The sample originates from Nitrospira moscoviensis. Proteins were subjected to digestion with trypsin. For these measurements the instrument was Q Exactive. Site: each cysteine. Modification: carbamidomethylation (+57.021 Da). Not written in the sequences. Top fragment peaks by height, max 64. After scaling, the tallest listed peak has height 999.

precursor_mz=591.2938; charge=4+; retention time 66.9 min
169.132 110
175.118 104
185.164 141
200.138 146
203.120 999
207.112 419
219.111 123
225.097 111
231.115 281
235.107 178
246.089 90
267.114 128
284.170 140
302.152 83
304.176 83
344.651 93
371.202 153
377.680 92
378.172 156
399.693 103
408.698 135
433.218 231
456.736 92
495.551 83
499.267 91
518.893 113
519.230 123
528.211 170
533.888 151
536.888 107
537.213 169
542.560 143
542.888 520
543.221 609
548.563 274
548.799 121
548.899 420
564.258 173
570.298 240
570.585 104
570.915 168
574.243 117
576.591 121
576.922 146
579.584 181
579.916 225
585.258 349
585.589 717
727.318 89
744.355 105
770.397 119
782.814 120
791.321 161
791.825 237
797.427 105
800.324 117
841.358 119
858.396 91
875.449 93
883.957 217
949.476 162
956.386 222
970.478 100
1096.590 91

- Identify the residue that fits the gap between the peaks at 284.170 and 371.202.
  The spacing comes out at 87.032. That corresponds to serine (S), residue mass 87.032.

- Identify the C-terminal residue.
  K (lysine).

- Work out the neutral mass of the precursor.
  Using (m/z − 1.00728) × 4, the mass is 2361.146 Da.

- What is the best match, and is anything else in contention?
  MVAYMNITDRADLANLAQSHK
Confidence in the match: 99%
Competing matches: none found

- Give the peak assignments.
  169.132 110 ?
175.118 104 ?
185.164 141 ?
200.138 146 ?
203.120 999 a2
207.112 419 ?
219.111 123 ?
225.097 111 ?
231.115 281 b2
235.107 178 ?
246.089 90 ?
267.114 128 ?
284.170 140 y2
302.152 83 b3
304.176 83 ?
344.651 93 ?
371.202 153 y3
377.680 92 ?
378.172 156 ?
399.693 103 ?
408.698 135 ?
433.218 231 ?
456.736 92 ?
495.551 83 ?
499.267 91 y4
518.893 113 ?
519.230 123 ?
528.211 170 ?
533.888 151 ?
536.888 107 ?
537.213 169 ?
542.560 143 ?
542.888 520 ?
543.221 609 ?
548.563 274 ?
548.799 121 y10++
548.899 420 ?
564.258 173 ?
570.298 240 y5
570.585 104 ?
570.915 168 ?
574.243 117 ?
576.591 121 ?
576.922 146 ?
579.584 181 ?
579.916 225 ?
585.258 349 ?
585.589 717 ?
727.318 89 ?
744.355 105 ?
770.397 119 y14++
782.814 120 ?
791.321 161 ?
791.825 237 ?
797.427 105 y7
800.324 117 ?
841.358 119 ?
858.396 91 ?
875.449 93 y16-NH3++
883.957 217 y16++
949.476 162 y17++
956.386 222 ?
970.478 100 ?
1096.590 91 y10